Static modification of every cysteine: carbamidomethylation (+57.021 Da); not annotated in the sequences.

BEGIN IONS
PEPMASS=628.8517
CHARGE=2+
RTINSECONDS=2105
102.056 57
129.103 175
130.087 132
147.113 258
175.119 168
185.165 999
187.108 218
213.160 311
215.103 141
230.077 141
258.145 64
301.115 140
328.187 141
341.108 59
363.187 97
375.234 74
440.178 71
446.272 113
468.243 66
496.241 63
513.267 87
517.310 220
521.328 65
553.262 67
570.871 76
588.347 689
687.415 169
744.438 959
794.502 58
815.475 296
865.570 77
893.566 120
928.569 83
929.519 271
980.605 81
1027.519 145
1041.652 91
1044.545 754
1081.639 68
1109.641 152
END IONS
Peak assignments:
* 175.12 = y1
* 185.17 = a2
* 213.16 = b2
* 230.08 = internal DN
* 301.12 = internal DNA
* 328.19 = b3
* 375.23 = y3
* 446.27 = y4
* 496.24 = b5-NH3
* 513.27 = b5
* 517.31 = y5
* 553.26 = b6-NH3
* 588.35 = y6
* 687.42 = y7
* 744.44 = y8
* 815.48 = y9
* 929.52 = y10
* 1027.52 = y11-NH3
* 1044.55 = y11
Peptide call: VIDNAGVAAASLR
Reliability: 99%
Alternatives: none in contention
Elemental formula: C53H93N17O18
Monoisotopic mass: 1255.6884 Da
Backbone bonds with an ion: 10 of 12
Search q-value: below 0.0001
From protein: 2-methylcitrate dehydratase 2 (prpD, Q0RFS8)
Position in protein: 33-45
Protein's organism: Frankia alni
Measured neutral mass: 1255.689 Da

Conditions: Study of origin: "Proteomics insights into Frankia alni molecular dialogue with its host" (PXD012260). Species: Frankia alni ACN14a. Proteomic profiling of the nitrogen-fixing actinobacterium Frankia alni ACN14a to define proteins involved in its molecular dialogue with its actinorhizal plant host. Recorded for this sample: strain: ACN14a. The proteins underwent trypsin digestion. The mass spectrometer used for acquisition was Q Exactive.